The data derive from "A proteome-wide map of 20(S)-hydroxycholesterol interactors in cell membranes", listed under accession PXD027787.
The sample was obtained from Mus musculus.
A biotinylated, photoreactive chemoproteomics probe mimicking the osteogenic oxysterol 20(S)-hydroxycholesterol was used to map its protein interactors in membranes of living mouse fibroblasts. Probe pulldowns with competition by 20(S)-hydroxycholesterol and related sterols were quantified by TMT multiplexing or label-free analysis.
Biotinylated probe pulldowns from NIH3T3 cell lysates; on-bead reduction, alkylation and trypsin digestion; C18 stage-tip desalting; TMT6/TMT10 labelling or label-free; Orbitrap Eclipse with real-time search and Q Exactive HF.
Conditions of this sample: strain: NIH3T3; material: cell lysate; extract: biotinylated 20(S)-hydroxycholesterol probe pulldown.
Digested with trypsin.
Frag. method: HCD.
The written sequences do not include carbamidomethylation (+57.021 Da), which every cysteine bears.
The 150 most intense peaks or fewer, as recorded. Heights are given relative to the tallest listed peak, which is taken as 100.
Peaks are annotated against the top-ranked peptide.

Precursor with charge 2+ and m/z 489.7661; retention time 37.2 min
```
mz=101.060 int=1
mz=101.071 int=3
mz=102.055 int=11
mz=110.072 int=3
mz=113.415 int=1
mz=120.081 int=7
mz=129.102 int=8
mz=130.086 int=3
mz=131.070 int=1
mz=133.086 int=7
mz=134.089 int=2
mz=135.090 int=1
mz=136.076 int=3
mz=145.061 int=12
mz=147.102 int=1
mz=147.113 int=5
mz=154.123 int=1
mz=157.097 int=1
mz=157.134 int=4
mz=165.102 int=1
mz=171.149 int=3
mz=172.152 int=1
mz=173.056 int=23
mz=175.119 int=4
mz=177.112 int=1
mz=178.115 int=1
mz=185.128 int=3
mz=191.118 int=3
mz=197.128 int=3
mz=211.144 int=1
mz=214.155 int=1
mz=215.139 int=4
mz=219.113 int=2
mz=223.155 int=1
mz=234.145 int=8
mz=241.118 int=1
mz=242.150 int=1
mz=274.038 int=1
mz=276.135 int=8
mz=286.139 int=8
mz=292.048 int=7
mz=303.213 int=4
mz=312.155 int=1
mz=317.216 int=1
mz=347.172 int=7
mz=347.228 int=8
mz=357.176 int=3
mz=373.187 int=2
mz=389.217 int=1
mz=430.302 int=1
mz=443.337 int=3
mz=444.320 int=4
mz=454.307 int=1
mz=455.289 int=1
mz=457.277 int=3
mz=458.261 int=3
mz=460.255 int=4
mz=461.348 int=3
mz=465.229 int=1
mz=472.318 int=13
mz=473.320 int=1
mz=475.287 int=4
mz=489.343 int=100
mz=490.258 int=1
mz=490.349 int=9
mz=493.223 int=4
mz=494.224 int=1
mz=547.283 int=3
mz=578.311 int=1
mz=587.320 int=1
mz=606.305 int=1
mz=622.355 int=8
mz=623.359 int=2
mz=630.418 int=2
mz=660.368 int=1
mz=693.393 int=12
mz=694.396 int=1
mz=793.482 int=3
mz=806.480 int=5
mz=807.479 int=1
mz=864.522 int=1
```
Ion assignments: 147.113 [y1]; 234.145 [y2]; 347.228 [y3]; 475.287 [y4]; 622.355 [y5]; 693.393 [y6]; 806.480 [y7]; 173.056 [b1]; 286.139 [b2]; 357.176 [b3]; 129.102 [y1-H2O]; 130.086 [y1-NH3]; 457.277 [y4-H2O]; 458.261 [y4-NH3]; 145.061 [a1]; 157.134 [LA-CO internal]; 185.128 [LA internal]; 191.118 [AF-CO internal]; 214.155 [QI-CO internal]; 219.113 [AF internal]; 242.150 [QI internal]; 276.135 [FQ internal]; 347.172 [AFQ internal]; 389.217 [FQI internal]; 460.255 [LAFQ internal]; 101.071 [imm(Q)]; 102.055 [imm(E)]; 120.081 [imm(F)]; 623.359 [y5 isotope]; 694.396 [y6 isotope]; 807.479 [y7 isotope]
Suggested sequence: [Carbamyl]-ELAFQISK - likely, 70% or [Carbamyl]-ELAFQLSK - long shot, 15%
The sequence fits with Ile and with Leu.